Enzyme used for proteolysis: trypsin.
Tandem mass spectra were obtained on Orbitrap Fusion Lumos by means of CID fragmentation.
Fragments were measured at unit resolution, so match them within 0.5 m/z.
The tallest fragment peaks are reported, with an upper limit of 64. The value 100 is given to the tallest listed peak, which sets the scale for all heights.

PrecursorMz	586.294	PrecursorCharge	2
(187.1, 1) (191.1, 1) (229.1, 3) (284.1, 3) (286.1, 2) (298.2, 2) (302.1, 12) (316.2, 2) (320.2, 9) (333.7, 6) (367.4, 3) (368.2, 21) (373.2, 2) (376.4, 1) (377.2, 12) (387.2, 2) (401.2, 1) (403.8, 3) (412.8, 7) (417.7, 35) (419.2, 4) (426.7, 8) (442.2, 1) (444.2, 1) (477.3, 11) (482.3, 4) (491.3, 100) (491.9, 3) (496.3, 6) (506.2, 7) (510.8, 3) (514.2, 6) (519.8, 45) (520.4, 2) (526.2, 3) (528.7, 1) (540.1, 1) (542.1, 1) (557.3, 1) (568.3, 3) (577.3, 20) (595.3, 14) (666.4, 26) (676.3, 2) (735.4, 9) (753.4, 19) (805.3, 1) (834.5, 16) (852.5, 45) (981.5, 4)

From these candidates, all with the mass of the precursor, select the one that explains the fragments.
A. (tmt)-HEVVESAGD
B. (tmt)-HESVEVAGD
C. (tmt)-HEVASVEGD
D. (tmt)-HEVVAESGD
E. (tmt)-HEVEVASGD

(tmt)-HEVASVEGD, listed as C.

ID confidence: 99%
Fragment ions: 191.1 = y2 | 320.2 = y3 | 419.2 = y4 | 506.2 = y5 | 676.3 = y7 | 367.4 = b1 | 496.3 = b2 | 595.3 = b3 | 666.4 = b4 | 333.7 = b4(2+) | 753.4 = b5 | 377.2 = b5(2+) | 852.5 = b6 | 426.7 = b6(2+) | 981.5 = b7 | 491.3 = b7(2+) | 519.8 = b8(2+) | 302.1 = y3-18 | 401.2 = y4-18 | 735.4 = b5-18 | 368.2 = b5-18(2+) | 834.5 = b6-18 | 417.7 = b6-18(2+)